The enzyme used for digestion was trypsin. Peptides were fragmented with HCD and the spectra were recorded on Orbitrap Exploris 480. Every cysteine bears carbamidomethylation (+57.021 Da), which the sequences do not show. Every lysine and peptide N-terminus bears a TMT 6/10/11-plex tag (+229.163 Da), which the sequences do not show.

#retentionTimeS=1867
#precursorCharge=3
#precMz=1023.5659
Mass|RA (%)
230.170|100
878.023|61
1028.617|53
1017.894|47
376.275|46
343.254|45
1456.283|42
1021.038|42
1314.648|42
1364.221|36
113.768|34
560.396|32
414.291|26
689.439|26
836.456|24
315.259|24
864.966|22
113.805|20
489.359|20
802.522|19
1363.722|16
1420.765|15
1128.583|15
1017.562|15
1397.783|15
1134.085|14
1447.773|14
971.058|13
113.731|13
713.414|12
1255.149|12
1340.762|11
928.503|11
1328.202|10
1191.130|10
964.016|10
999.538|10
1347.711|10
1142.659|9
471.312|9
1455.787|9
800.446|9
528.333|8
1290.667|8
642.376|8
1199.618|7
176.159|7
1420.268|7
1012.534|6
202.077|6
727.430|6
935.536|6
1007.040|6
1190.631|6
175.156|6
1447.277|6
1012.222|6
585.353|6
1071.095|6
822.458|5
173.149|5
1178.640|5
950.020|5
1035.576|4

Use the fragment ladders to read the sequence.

The neutral mass is 3067.676 Da for the 3+ precursor at m/z 1023.5659.

The y series is read from the C-terminus and starts from water plus a proton (19.018):
y1 376.275: +357.257 = K(+229.16)
y2 489.359: +113.084 = L/I
y3 560.396: +71.037 = A
y4 689.439: +129.043 = E
y5 802.522: +113.083 = L/I
y7 1028.617: +226.095 = perhaps E + P (order unknown)
y8 1142.659: +114.042 = N
y10 1340.762: +198.103 = perhaps P + T (order unknown)
y11 1397.783: +57.021 = G
From the last y ion to the intact peptide (MH+): 1670.90 = residues not identified by this step

b ions: N-terminus first, starting mass one proton (1.007):
b1 343.254: +342.247 = L/I with the terminal +229.16
b2 414.291: +71.037 = A
b3 471.312: +57.021 = G
b4 528.333: +57.021 = G
b5 585.353: +57.020 = G
b6 642.376: +57.023 = G
b7 713.414: +71.038 = A
b8 800.446: +87.032 = S
b9 928.503: +128.057 = Q
b10 999.538: +71.035 = A
b11 1128.583: +129.045 = E
b12 1199.618: +71.035 = A
b13 1314.648: +115.030 = D

Joining the ladders at b 1314.648 and y 1397.783: 357.26 = K(+229.16)

These singly charged ions give only part of the sequence: LAGGGGASQAEADKG(198.103 Da)N(226.095 Da)LEALK. Leu and Ile weigh the same, so both are written L.

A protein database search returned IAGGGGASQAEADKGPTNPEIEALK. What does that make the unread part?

Gap 198.103 -> PT (198.100)
Gap 226.095 -> PE (226.095)
Calculated mass 3067.676 Da; observed 3067.676 Da.

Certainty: 99%
Explained peaks: 230.17 (whole tag); 878.02 (y12++); 1028.62 (y7); 1017.89 (p-NH3+++); 376.28 (y1); 343.25 (b1); 1021.04 (b18++); 1314.65 (b13); 1364.22 (y24++ isotope); 560.40 (y3); 414.29 (b2); 689.44 (y4); 836.46 (b14++); 315.26 (a1); 864.97 (b15++); 489.36 (y2); 802.52 (y5); 1363.72 (y24++); 1128.58 (b11); 1017.56 (p-H2O+++); 1397.78 (y11); 1134.09 (b20++); 971.06 (y14++); 713.41 (b7); 1255.15 (b22++); 1340.76 (y10); 928.50 (b9); 1328.20 (y23++); 1191.13 (b21++ isotope); 964.02 (b17++); 999.54 (b10); 1142.66 (y8); 471.31 (b3); 800.45 (b8); 528.33 (b4); 1290.67 (b23++); 642.38 (b6); 1199.62 (b12); 1012.53 (b18-NH3++); 935.54 (y13++); 1190.63 (b21++); 585.35 (b5); 1071.10 (y16++); 1178.64 (y18++); 1035.58 (y15++)